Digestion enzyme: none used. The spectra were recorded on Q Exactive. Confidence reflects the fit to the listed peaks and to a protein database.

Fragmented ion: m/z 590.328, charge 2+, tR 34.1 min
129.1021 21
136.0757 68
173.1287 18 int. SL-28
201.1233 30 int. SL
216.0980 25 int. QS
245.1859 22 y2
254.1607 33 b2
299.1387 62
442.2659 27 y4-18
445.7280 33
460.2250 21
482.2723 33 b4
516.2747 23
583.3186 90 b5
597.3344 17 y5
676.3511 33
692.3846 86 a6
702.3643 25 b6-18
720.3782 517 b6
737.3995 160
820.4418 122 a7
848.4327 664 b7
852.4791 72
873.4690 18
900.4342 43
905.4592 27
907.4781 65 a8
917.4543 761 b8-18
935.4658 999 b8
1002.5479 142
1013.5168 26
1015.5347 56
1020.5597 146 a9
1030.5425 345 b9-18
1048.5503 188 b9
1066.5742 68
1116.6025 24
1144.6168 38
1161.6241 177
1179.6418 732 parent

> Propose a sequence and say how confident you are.
1) RPDITHQSLL, 0.99

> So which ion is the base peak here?
Peak m/z 935.4658 -> b8: the first 8 residues (RPDITHQS), charge 1+.

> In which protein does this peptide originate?
Ribosomal RNA small subunit methyltransferase NEP1 (EMG1, Q92979), residues 84 to 93.